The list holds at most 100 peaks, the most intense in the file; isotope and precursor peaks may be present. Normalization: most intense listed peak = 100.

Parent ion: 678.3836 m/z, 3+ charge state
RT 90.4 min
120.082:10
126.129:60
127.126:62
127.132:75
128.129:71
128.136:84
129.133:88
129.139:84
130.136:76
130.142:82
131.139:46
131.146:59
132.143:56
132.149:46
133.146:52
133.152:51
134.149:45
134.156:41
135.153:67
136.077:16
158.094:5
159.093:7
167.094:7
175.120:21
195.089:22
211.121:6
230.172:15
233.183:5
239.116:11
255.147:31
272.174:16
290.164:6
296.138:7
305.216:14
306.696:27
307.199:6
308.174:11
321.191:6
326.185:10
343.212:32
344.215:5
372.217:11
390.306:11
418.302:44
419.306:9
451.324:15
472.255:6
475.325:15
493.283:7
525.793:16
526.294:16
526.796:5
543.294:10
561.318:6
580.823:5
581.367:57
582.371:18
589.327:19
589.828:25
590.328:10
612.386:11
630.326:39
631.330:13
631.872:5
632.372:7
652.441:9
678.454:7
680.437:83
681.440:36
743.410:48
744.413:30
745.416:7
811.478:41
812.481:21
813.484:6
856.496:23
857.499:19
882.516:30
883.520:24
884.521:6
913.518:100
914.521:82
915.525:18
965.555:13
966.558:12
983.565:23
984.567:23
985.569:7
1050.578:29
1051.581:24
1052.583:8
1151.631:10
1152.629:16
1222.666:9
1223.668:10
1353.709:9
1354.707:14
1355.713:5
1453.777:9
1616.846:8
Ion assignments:
m/z 175.120: y1
m/z 272.174: y2
m/z 343.212: y3
m/z 472.255: y4
m/z 543.294: y5
m/z 630.326: y6
m/z 743.410: y7
m/z 856.496: y8
m/z 913.518: y9
m/z 1050.578: y10
m/z 525.793: y10²⁺
m/z 1151.631: y11
m/z 1222.666: y12
m/z 1353.709: y13
m/z 418.302: b1
m/z 581.367: b2
m/z 680.437: b3
m/z 811.478: b4
m/z 882.516: b5
m/z 983.565: b6
m/z 589.327: b8²⁺
m/z 158.094: y1-NH3
m/z 255.147: y2-NH3
m/z 326.185: y3-NH3
m/z 965.555: b6-H2O
m/z 390.306: a1
m/z 652.441: a3
m/z 167.094: HG-CO internal
m/z 195.089: HG internal
m/z 211.121: TH-CO internal
m/z 239.116: TH internal
m/z 296.138: THG internal
m/z 308.174: HGI internal
m/z 136.077: Y immonium
m/z 305.216: tag ion
m/z 126.129: tag reporter
m/z 127.126: tag reporter
m/z 127.132: tag reporter
m/z 128.129: tag reporter
m/z 128.136: tag reporter
m/z 129.133: tag reporter
m/z 129.139: tag reporter
m/z 130.136: tag reporter
m/z 130.142: tag reporter
m/z 131.139: tag reporter
m/z 131.146: tag reporter
m/z 132.143: tag reporter
m/z 132.149: tag reporter
m/z 133.146: tag reporter
m/z 133.152: tag reporter
m/z 134.149: tag reporter
m/z 134.156: tag reporter
m/z 135.153: tag reporter
m/z 344.215: y3 iso1
m/z 419.306: b1 iso1
m/z 526.294: y10²⁺ iso1
m/z 526.796: y10²⁺ iso2
m/z 582.371: b2 iso1
m/z 589.828: b8²⁺ iso1
m/z 590.328: b8²⁺ iso2
m/z 631.330: y6 iso1
m/z 681.440: b3 iso1
m/z 744.413: y7 iso1
m/z 745.416: y7 iso2
m/z 812.481: b4 iso1
m/z 813.484: b4 iso2
m/z 857.499: y8 iso1
m/z 883.520: b5 iso1
m/z 884.521: b5 iso2
m/z 914.521: y9 iso1
m/z 915.525: y9 iso2
m/z 966.558: b6-H2O iso1
m/z 984.567: b6 iso1
m/z 985.569: b6 iso2
m/z 1051.581: y10 iso1
m/z 1052.583: y10 iso2
m/z 1223.668: y12 iso1
m/z 1354.707: y13 iso1
m/z 1355.713: y13 iso2
Peptide call: [TMTpro]-IYVMATHGILSAEAPR
How sure: secure
Mods: a TMTpro tag on the N-terminus
Elemental formula: C85[13C]7H150N22[15N]2O25S
Precursor mass error: +9.3 ppm
Matched intensity: 92%
Backbone bonds with an ion: 15 of 15
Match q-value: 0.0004
Protein's organism: Mus musculus
Precursor neutral mass: 2032.129 Da
Order not shown by the fragments: none

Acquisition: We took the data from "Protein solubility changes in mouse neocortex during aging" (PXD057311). The analysed material came from Mus musculus. The study examines how protein solubility changes in mouse neocortex during aging, profiling the insoluble proteome (insolubilome) as a readout of proteostasis. Neocortex tissue fractions from mice of different ages were labelled with 18-plex TMT, pooled and fractionated, so every run contains all conditions. Conditions of this sample: run type: fraction series; material: neocortex; fraction: basic pH fraction 30. The proteins had been digested by trypsin. Spectra from Orbitrap Exploris 480, fragmentation method HCD.